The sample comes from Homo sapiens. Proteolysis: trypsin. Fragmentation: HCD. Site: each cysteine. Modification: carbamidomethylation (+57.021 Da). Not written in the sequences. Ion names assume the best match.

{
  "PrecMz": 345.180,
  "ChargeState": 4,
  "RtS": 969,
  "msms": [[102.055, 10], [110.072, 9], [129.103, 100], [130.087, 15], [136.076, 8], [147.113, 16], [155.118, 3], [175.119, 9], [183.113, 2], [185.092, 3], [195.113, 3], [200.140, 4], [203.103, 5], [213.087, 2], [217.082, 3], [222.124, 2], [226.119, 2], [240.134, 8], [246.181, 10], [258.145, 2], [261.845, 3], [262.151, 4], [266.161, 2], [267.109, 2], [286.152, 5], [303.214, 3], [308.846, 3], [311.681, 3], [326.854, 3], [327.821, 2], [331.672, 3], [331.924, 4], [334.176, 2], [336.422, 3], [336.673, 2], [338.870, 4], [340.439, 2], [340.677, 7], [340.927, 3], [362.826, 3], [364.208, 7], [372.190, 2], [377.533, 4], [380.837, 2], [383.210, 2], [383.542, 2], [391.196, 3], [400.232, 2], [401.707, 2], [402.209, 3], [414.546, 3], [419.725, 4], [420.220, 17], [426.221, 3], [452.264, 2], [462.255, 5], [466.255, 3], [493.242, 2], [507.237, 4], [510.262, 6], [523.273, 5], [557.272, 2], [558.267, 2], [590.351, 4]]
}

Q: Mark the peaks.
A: [(129.103, "y1-H2O"), (420.220, "y7-NH3++"), (147.113, "y1"), (130.087, "y1-NH3"), (102.055, "imm E"), (246.181, "y2"), (110.072, "imm H"), (136.076, "imm Y"), (364.208, "y6++"), (340.677, "precursor-H2O++++"), (510.262, "y8++"), (203.103, "a2"), (462.255, "y4"), (419.725, "y7-H2O++"), (590.351, "y5"), (426.221, "y10+++"), (340.927, "precursor-NH3++++"), (558.267, "internal KYEH"), (383.542, "y9+++ isotope"), (383.210, "y9+++"), (493.242, "b8-H2O++"), (213.087, "b2-H2O")]

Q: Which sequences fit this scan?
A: TEKYEHKSEVK [99%]

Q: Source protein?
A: Nucleolar protein 58 (NOP58, Q9Y2X3), residues 416 to 426.